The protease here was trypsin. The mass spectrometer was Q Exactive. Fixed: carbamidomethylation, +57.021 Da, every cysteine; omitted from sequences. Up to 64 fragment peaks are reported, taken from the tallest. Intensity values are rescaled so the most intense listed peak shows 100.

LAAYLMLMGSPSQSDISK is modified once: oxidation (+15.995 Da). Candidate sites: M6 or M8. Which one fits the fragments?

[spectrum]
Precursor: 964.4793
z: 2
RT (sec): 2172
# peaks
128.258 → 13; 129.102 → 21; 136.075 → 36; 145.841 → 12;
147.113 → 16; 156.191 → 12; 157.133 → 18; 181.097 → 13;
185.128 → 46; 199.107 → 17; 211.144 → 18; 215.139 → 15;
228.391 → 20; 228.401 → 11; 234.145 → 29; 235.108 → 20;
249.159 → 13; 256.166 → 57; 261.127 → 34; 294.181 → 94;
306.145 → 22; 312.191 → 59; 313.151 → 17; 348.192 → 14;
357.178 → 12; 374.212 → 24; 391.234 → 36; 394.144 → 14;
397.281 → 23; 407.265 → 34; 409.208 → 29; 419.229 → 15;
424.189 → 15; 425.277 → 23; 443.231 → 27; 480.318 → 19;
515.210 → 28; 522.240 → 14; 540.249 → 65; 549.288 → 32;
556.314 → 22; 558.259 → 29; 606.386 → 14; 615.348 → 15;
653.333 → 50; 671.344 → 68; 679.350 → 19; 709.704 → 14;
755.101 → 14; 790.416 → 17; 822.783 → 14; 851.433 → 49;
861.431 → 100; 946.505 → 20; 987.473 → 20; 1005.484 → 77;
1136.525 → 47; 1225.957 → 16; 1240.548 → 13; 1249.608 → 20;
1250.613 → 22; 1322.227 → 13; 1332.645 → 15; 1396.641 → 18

When tested against b6 at 679.350, y11 at 1136.525 and y12 at 1249.608, the placement at M6 holds and the placement at M8 does not. The site turns out to be M6: LAAYLM(ox)LMGSPSQSDISK.

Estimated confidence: high
Peak labels:
861.431  y8
1005.484  y10
256.166  b3
1136.525  y11
185.128  b2
136.075  imm(Y)
391.234  a4
549.288  y5
234.145  y2
515.210  int PSQSD
374.212  int LM(ox)L
1250.613  y12 M+1
306.145  int AAY
129.102  y1-H2O
1249.608  y12
987.473  y10-H2O
679.350  b6
157.133  a2
1396.641  y13
313.151  int PSQ
147.113  y1
1332.645  y13-CH4SO
419.229  b4
424.189  int YLM(ox)
615.348  b6-CH4SO
348.192  int AYL